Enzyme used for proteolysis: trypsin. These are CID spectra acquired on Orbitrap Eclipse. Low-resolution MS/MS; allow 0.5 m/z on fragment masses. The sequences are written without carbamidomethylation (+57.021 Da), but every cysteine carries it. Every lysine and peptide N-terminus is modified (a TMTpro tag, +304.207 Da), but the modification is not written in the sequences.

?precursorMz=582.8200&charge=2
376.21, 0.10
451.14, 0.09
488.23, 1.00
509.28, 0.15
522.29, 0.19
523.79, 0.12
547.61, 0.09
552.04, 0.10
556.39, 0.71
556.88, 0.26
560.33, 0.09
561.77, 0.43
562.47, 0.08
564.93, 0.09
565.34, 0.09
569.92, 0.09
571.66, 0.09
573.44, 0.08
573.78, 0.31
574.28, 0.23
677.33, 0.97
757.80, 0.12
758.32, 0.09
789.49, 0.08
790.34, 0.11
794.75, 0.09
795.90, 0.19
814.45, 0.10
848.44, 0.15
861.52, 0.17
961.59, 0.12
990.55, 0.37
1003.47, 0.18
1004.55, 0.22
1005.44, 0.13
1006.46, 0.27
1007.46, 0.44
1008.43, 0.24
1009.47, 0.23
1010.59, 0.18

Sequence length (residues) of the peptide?
7 residues.

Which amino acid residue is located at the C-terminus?
Arginine [R].

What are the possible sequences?
AWDLAER
Estimated probability: 0.99
Not ruled out: n/a

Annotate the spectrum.
376.21 -> b1, 488.23 -> y4, 562.47 -> b2, 573.78 -> prec-H2O++, 677.33 -> b3, 789.49 -> y6, 790.34 -> b4, 861.52 -> b5, 990.55 -> b6